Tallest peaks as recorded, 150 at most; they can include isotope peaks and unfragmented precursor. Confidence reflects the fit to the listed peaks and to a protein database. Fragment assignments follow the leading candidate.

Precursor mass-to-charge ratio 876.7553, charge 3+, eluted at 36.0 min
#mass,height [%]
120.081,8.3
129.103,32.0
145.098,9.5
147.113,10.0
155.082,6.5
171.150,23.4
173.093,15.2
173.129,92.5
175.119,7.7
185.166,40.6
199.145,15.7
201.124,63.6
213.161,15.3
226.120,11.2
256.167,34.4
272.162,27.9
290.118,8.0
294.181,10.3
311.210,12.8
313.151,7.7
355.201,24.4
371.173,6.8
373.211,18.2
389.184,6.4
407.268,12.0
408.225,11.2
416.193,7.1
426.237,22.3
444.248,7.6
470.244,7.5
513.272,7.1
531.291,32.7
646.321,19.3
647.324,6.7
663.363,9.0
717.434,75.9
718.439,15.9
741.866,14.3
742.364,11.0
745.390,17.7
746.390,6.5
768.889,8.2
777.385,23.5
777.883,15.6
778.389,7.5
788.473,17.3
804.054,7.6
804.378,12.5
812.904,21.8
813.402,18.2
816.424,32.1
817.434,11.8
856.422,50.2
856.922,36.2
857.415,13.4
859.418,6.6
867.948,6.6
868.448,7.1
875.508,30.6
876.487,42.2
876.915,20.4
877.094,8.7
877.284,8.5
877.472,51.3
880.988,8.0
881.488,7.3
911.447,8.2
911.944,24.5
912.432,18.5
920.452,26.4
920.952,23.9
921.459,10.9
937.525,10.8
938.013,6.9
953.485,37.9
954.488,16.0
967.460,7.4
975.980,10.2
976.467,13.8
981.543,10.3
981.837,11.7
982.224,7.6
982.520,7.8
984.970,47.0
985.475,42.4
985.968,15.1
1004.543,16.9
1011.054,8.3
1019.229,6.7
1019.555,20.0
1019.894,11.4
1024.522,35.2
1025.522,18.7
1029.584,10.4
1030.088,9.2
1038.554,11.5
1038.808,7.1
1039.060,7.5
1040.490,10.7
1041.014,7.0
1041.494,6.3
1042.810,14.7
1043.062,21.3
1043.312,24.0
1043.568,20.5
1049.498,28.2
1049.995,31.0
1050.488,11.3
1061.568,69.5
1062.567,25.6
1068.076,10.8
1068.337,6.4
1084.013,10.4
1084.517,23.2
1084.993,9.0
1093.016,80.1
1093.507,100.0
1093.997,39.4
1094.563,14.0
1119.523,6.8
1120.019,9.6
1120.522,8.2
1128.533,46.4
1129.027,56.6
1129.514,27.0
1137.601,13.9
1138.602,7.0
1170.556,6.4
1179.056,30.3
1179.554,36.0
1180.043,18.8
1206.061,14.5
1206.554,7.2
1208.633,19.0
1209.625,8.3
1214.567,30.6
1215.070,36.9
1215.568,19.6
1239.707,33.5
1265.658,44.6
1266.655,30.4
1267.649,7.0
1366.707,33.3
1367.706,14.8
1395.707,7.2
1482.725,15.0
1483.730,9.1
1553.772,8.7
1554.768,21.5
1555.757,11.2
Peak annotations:
y1 +R: 175.119
y4 +EIN: 531.291
y5 +D: 646.321
y6 +V: 745.390
y7 +A: 816.424
y8 +H: 953.485
y9 +A: 1024.522
y10 +I: 1137.601
y12 +EE: 1395.707
y13 +S: 1482.725
y13^2: 741.866
y14 +A: 1553.772
y14^2: 777.385
y15^2 +A: 812.904
y16^2 +S: 856.422
y17^2 +Q: 920.452
y18^2 +E: 984.970
y20^2 +SE: 1093.016
y21^2 +A: 1128.533
y22^2 +T: 1179.056
y23^2 +A: 1214.567
b2 +SI: 201.124
b3 +A: 272.162
b4 +T: 373.211
b5 +A: 444.248
b21^2: 1049.498
y17-18^2: 911.447
y17-17^2: 911.944
y18-17^2: 976.467
y20-18^2: 1084.013
y21-18^2: 1119.523
y23-17^2: 1206.061
b4-18: 355.201
b5-18: 426.237
b6-18: 513.272
b12-17: 1129.514
b21-18^2: 1040.490
a2: 173.129
internal-AT-28: 145.098
internal-AT-18: 155.082
internal-AT: 173.093
y5+i: 647.324
y13^2+i: 742.364
y6+i: 746.390
y14^2+i: 777.883
y14^2+2i: 778.389
y15^2+i: 813.402
y7+i: 817.434
y16^2+i: 856.922
y17^2+i: 920.952
y17^2+2i: 921.459
y8+i: 954.488
y18^2+i: 985.475
y18^2+2i: 985.968
y9+i: 1025.522
b21^2+i: 1049.995
b21^2+2i: 1050.488
y20-18^2+i: 1084.517
y21-18^2+i: 1120.019
y21-18^2+2i: 1120.522
y21^2+i: 1129.027
y10+i: 1138.602
y22^2+i: 1179.554
y23-17^2+i: 1206.554
y23^2+i: 1215.070
y23^2+2i: 1215.568
y13+i: 1483.730
Likeliest peptide: SIATASEEQSAASEEIAHAVDEINR
Confidence in the match: 99%
Formula: C107H174N32O45; Monoisotopic mass: 2627.2311 Da; Precursor error: +4.9 ppm; Share of listed intensity explained: 51%; Bond coverage: 19 of 24; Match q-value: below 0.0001; Protein match: Methyl-accepting chemotaxis protein (DVU_1857, Q72AY3); Protein's organism: Nitratidesulfovibrio vulgaris; Neutral mass: 2627.244 Da; Residues whose order the peaks leave open: S1-I2, S6-E7, E22-N24
Likely interfering peptide: VVGMTGFGESAPGGVLFK [z=2] - y1 147.113, b2 199.145, b3 256.167, y2 294.181, y3 407.268, y7 717.434, y8 788.473, y9 875.508, y10 1004.543, y11 1061.568, y12 1208.633, y13 1265.658, y14 1366.707, y16 1554.768

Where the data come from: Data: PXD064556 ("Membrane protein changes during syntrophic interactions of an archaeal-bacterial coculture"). Organisms in this study: Nitratidesulfovibrio vulgaris str. Hildenborough and Methanococcus maripaludis S2. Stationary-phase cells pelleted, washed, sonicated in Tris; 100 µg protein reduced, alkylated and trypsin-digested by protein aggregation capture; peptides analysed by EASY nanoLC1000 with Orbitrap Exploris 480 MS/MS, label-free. Sample conditions: material: whole cells; medium: CCMA medium, anaerobic, 37 °C; time: stationary phase. Proteins were proteolysed with trypsin. The instrument in this experiment was Orbitrap Exploris 480; ions were fragmented by HCD.